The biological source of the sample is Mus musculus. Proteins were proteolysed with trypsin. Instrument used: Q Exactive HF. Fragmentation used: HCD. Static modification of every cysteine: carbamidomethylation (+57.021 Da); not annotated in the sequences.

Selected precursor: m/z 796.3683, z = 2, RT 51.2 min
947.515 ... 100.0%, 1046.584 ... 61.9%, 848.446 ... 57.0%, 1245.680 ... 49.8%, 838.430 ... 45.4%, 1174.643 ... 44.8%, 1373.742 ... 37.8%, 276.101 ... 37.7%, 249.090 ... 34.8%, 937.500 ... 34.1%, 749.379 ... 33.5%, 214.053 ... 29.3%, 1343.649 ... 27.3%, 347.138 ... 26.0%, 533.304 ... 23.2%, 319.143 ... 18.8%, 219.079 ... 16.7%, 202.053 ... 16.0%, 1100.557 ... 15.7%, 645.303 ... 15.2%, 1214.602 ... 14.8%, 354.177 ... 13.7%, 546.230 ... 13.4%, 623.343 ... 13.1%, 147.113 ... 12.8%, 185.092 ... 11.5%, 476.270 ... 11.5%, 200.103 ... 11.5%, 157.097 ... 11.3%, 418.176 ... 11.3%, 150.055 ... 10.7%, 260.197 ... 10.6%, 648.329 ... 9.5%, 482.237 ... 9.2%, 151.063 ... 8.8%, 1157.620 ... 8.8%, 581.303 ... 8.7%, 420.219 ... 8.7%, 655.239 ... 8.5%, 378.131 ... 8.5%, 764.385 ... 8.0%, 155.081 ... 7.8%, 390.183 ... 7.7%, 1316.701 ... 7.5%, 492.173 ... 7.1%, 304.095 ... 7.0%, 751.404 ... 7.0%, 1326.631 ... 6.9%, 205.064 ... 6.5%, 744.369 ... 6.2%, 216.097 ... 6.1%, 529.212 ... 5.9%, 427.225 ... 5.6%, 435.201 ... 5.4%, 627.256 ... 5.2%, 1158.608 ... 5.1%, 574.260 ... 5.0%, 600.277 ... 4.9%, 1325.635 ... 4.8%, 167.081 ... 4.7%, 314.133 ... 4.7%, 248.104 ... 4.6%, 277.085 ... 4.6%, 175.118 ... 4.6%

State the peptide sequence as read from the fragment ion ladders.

The 2+ precursor at m/z 796.3683 corresponds to a neutral mass of 1590.722 Da.

Reading the y ions from the C-terminus, with water plus a proton (19.018) as the start:
y1 147.113: +128.095 = K
y2 260.197: +113.084 = L/I
y4 476.270: +216.073 = possibly D + T, or E + S
y5 623.343: +147.073 = F
y6 751.404: +128.061 = Q
y7 838.430: +87.026 = S
y8 937.500: +99.070 = V
y9 1100.557: +163.057 = Y
y10 1214.602: +114.045 = N
y11 1343.649: +129.047 = E
The whole peptide (MH+) lies 248.08 above the last y ion, matching possibly M(+15.99) + T

b ladder as read from the N-terminus, with a proton (1.007) as the base:
b2 249.090: +248.083 = possibly M(+15.99) + T
b3 378.131: +129.041 = E
b4 492.173: +114.042 = N
b5 655.239: +163.066 = Y

From these steps alone: [gap 248.083]ENYVSQF[gap 216.073]LK. L = Leu or Ile.

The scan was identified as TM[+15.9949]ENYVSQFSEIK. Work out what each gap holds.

248.083: TM[+15.9949], 248.083 by calculation
216.073: SE, 216.075 by calculation
Peptide mass: 1590.724 Da (calculated).

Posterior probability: 99%
Marked peaks: {"147.113": "y1", "260.197": "y2", "476.270": "y4", "623.343": "y5", "751.404": "y6", "838.430": "y7", "937.500": "y8", "1100.557": "y9", "1214.602": "y10", "1343.649": "y11", "249.090": "b2", "378.131": "b3", "492.173": "b4", "655.239": "b5", "1325.635": "y11-H2O", "1326.631": "y11-NH3", "185.092": "b2-CH4SO", "314.133": "b3-CH4SO"}
Probably mixed in: AM[+15.9949]GAAQVVVTDLSASR/2 at m/z 796.41, with y1 175.118, b2 219.079, b3 276.101, b4 347.138, b5 418.176, y4 420.219, y5 533.304, b6 546.230, b7 645.303, y6 648.329, b8 744.369, y7 749.379, y8 848.446, y9 947.515, y10 1046.584, y11 1174.643, y12 1245.680, y14 1373.742